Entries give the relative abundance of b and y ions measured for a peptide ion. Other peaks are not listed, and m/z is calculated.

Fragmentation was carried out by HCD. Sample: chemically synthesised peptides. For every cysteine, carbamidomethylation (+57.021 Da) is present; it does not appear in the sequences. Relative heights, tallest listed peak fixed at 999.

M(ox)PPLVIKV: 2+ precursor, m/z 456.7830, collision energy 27
118.086 210 y1
245.095 190 b2
246.181 490 y2
334.739 519 y6^2
359.265 160 y3
383.265 210 y7^2
455.232 80 b4
458.334 170 y4
554.301 310 b5
571.418 100 y5
667.385 599 b6
668.471 999 y6
765.523 420 y7

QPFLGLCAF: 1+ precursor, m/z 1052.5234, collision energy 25
226.119 77 b2
373.187 192 b3
397.154 653 y3
486.271 346 b4
510.238 154 y4
543.293 192 b5
567.260 230 y5
656.377 999 b6
680.344 615 y6
816.407 384 b7
827.412 346 y7
887.444 577 b8
924.465 230 y8

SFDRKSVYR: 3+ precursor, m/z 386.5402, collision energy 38
175.119 707 y1
235.108 37 b2
326.692 37 y5^2
338.182 207 y2
404.743 840 y6^2
437.251 134 y3
462.257 999 y7^2
524.283 414 y4
535.791 305 y8^2
652.378 366 y5

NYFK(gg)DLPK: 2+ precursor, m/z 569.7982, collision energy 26
147.113 60 y1
244.166 390 y2
278.114 260 b2
357.250 100 y3
425.182 100 b3
431.245 110 y6^2
472.277 130 y4
512.777 400 y7^2
667.320 20 b4
714.414 310 y5
782.347 40 b5
861.483 999 y6
895.431 90 b6
992.484 10 b7
1024.546 70 y7

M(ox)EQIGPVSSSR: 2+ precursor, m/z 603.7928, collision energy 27
175.119 10 y1
262.151 20 y2
277.085 200 b2
316.672 20 y6^2
345.182 10 y7^2
349.183 40 y3
405.144 470 b3
436.215 170 y4
465.754 20 y9^2
518.228 180 b4
575.249 50 b5
632.336 290 y6
689.358 999 y7
771.371 20 b7
802.442 390 y8
930.500 230 y9
1059.543 30 y10

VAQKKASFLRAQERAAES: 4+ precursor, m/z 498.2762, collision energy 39
106.050 90 y1
171.113 100 b2
299.171 20 b3
509.257 20 y9^2
521.946 20 y14^3
533.268 60 y5
538.646 20 b14^3
564.644 100 y15^3
565.799 120 y10^2
607.331 30 y16^3
631.010 210 y17^3
639.333 180 y11^2
662.310 40 y6
682.849 480 y12^2
718.368 989 y13^2
729.415 10 b13^2
782.416 999 y14^2
790.369 40 y7
846.463 490 y15^2
861.406 90 y8

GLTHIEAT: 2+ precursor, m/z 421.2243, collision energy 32
120.066 999 y1
171.113 160 b2
191.103 170 y2
205.113 60 b4^2
409.219 370 b4
522.303 300 b5
651.346 320 b6
671.336 50 y6
722.383 90 b7

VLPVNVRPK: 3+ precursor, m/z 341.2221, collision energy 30
147.113 40 y1
213.160 120 b2
244.166 70 y2
307.193 20 y5^2
356.727 50 y6^2
400.267 70 y3
405.253 330 y7^2
499.335 120 y4
613.378 999 y5
712.446 549 y6
809.499 20 y7

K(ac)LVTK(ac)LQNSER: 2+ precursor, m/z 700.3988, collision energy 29
175.119 70 y1
284.197 649 b2
304.162 40 y2
383.265 370 b3
391.194 90 y3
458.746 30 y7^2
484.313 60 b4
505.237 170 y4
509.270 70 y8^2
558.804 50 y9^2
633.295 270 y5
654.419 60 b5
746.379 430 y6
767.503 40 b6
895.561 20 b7
916.485 290 y7
1009.604 10 b8
1017.532 999 y8
1116.601 989 y9
1229.685 120 y10

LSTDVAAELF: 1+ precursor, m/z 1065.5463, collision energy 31
166.086 160 y1
201.123 350 b2
279.170 300 y2
417.198 999 b4
516.266 420 b5
587.304 440 b6
658.341 440 b7
787.383 579 b8

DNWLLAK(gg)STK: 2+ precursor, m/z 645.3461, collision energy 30
147.113 60 y1
230.077 370 b2
248.160 50 y2
335.193 180 y3
416.156 569 b3
529.241 180 b4
530.811 70 y8^2
577.330 230 y4
642.325 50 b5
648.367 649 y5
713.362 20 b6
761.452 999 y6
874.536 579 y7
1060.615 130 y8

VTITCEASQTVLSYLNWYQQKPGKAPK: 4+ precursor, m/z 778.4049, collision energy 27
147.113 51 y1
201.123 205 b2
244.166 77 y2
314.207 13 b3
315.203 51 y3
415.255 38 b4
572.827 13 y10^2
597.372 102 y6
641.016 26 y16^3
665.867 38 y11^2
704.328 38 b6
722.888 154 y12^2
725.467 13 y7
775.365 38 b7
779.430 999 y13^2
853.525 13 y8
860.962 205 y14^2
899.455 26 y23^3
904.478 538 y15^2
961.020 512 y16^2
981.584 26 y9
990.456 38 b9
1010.554 115 y17^2
1061.078 115 y18^2
1091.504 51 b10
1144.647 38 y10
1168.624 38 y20^2
1204.142 26 y21^2
1268.663 26 y22^2
1330.727 13 y11
1348.679 26 y23^2